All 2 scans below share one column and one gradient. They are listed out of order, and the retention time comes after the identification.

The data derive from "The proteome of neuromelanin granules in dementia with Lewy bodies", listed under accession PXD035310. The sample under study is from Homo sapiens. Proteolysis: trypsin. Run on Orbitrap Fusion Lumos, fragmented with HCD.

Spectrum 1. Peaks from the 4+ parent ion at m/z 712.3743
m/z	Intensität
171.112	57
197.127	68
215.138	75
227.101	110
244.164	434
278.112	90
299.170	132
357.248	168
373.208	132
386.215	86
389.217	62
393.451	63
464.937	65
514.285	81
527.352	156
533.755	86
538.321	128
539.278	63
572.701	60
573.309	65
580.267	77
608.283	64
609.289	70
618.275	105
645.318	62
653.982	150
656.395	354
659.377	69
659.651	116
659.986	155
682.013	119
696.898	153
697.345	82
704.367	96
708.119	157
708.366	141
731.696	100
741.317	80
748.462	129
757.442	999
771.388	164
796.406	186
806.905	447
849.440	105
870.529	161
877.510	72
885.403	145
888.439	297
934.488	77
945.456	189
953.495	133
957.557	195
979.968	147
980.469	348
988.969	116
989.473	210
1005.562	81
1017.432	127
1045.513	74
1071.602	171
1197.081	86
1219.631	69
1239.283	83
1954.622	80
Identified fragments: 244.16 is y2, 357.25 is y3, 527.35 is y5, 656.40 is y6, 757.44 is y7, 870.53 is y8, 957.56 is y9, 1071.60 is y10, 171.11 is b1, 299.17 is b2, 796.41 is b6, 771.39 is b12^2, 806.91 is b13^2, 888.44 is b14^2, 945.46 is b15^2, 988.97 is b16^2, 659.65 is b16^3, 1045.51 is b17^2, 979.97 is b16-H2O^2, 980.47 is b16-NH3^2, 708.12 is precursor-NH3^4, 197.13 is internal LT-H2O, 215.14 is internal LT, 227.10 is internal PE, 278.11 is internal YN, 618.28 is internal PEYLD, 659.99 is b16^3 13C, 708.37 is precursor-NH3^4 13C, 989.47 is b16^2 13C
Candidate peptides:
#1 (+57.02)-IQFHNVKPEYLDAYNSLTEAVLPK, probability 0.85
#2 something else, probability 0.15
Recorded at 88.3 min

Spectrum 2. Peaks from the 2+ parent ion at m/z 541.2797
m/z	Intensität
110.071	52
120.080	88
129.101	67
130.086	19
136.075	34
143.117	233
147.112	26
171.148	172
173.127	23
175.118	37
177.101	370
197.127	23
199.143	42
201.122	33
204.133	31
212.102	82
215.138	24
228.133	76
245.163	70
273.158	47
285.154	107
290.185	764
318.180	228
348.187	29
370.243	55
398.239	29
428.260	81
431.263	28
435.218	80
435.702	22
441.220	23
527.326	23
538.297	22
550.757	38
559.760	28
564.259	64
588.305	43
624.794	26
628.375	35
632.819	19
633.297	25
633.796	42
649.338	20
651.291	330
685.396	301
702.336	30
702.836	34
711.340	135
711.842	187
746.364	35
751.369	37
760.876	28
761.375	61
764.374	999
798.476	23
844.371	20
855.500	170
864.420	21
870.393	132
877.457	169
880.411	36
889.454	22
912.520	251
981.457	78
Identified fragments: 147.11 is y1, 204.13 is y2, 348.19 is y4, 435.22 is y5, 564.26 is y6, 651.29 is y7, 764.37 is y8, 877.46 is y9, 318.18 is b2, 431.26 is b3, 129.10 is y1-H2O, 130.09 is y1-NH3, 746.36 is y8-H2O, 177.10 is a1, 290.19 is a2, 173.13 is internal LS-CO, 201.12 is internal LS, 120.08 is F immonium
Candidate peptides:
#1 (+57.02)-FLLSESGSGK, probability 0.85
#2 something else, probability 0.15
Recorded at 49.3 min